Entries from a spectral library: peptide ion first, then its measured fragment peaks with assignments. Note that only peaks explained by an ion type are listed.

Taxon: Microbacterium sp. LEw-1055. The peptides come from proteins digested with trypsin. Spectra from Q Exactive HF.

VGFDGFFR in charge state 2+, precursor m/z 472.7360
mz 72.081 intens 1000 [imm V], mz 120.081 intens 771 [imm F], mz 129.103 intens 68 [a_2], mz 157.097 intens 50 [b_2], mz 175.119 intens 77 [y_1]
mz 305.161 intens 74 [y_2-NH3], mz 526.276 intens 261 [y_4], mz 641.300 intens 52 [y_5], mz 845.397 intens 74 [y_7]
ID confidence: 99%

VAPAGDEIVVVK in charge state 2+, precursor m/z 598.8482
mz 84.081 intens 319 [imm K-NH3], mz 86.097 intens 163 [imm L/I], mz 129.102 intens 353 [y_1-H2O], mz 130.086 intens 200 [y_1-NH3], mz 141.102 intens 1000 [int(AP-CO)]
mz 143.118 intens 463 [a_2], mz 147.113 intens 541 [y_1], mz 169.097 intens 628 [int(AP)], mz 171.113 intens 318 [b_2], mz 246.182 intens 346 [y_2]
mz 341.148 intens 299 [int(PAGD)], mz 345.251 intens 197 [y_3], mz 858.491 intens 378 [y_8], mz 929.518 intens 151 [y_9]
ID confidence: 99%